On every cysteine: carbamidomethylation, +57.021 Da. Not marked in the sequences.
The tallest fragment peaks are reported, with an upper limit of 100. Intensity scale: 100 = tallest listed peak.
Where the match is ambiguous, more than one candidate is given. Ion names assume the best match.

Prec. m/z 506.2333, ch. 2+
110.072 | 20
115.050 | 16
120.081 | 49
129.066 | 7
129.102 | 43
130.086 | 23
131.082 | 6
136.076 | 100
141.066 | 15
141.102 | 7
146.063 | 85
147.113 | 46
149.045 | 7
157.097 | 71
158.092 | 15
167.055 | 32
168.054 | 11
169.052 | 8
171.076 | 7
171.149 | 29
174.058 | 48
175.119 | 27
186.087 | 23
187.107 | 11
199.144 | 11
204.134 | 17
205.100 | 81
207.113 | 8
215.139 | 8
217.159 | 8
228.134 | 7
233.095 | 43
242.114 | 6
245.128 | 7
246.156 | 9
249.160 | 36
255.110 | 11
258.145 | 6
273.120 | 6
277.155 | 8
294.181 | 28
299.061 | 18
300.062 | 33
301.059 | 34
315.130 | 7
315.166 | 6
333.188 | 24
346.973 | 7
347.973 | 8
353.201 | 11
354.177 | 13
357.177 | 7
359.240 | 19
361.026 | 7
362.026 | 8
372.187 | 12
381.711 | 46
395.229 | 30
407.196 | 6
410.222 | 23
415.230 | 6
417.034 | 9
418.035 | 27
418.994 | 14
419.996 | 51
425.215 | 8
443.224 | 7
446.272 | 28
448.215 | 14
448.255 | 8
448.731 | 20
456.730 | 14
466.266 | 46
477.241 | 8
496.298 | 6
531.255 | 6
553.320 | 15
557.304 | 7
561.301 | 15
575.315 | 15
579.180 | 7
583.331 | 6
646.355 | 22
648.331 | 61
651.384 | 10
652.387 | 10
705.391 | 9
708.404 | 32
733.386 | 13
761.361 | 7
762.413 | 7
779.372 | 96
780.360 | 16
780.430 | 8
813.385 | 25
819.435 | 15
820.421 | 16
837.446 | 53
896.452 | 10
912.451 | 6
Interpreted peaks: 158.092 (y1-NH3), 175.119 (y1), 205.100 (a2), 233.095 (b2), 246.156 (y2), 333.188 (y3), 448.215 (y4), 561.301 (y5), 648.331 (y6), 761.361 (y7-H2O), 779.372 (y7)
First choice: TMMSIDSAR
Est. probability: 99%
PTMs: none; Chemical formula: C39H70N12O15S2; Backbone bonds with an ion: 7 of 8; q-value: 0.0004; Precursor neutral mass: 1010.452 Da

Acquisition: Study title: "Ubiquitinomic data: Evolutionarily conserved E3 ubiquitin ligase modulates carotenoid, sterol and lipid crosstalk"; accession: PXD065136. organism=Phaffia rhodozyma. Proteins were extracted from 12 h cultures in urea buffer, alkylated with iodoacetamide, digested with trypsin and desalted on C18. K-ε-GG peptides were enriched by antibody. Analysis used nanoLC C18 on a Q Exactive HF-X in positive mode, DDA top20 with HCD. Sample conditions: strain: CBS 6938; genotype: wild type; material: cells; time: 12 h culture; extract: K-ε-GG ubiquitin remnant peptide enrichment. The peptides result from digestion with trypsin. Spectra were recorded on Q Exactive HF-X using HCD fragmentation.